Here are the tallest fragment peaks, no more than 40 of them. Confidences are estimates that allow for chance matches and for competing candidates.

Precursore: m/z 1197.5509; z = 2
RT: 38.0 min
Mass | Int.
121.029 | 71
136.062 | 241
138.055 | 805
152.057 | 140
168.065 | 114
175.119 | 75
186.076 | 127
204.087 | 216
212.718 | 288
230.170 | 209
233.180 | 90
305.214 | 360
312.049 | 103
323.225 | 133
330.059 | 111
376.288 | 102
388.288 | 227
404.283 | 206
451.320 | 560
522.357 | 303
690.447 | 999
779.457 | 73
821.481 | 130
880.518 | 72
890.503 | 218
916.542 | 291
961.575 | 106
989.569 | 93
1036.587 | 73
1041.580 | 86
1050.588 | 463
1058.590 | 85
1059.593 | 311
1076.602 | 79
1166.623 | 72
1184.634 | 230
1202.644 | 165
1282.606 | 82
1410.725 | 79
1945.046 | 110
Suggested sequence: (+304.21)-VSSSRS(+79.97)VS(+79.97)GS(+79.97)PEPAAK(+304.21) - about even, 60% or (+304.21)-VSS(+79.97)SRSVS(+79.97)GS(+79.97)PEPAAK(+304.21) - less likely, 5%
Localization is not certain.
Annotation (first sequence): 690.447 = y4, 451.320 = y1, 305.214 = whole tag, 522.357 = y2, 916.542 = y6, 890.503 = b6-98, 404.283 = b1, 821.481 = b5, 376.288 = a1, 989.569 = b7-98

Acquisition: Species of origin: Mus musculus. Protease for the digest: trypsin. MS/MS on Q Exactive HF, fragmentation by HCD.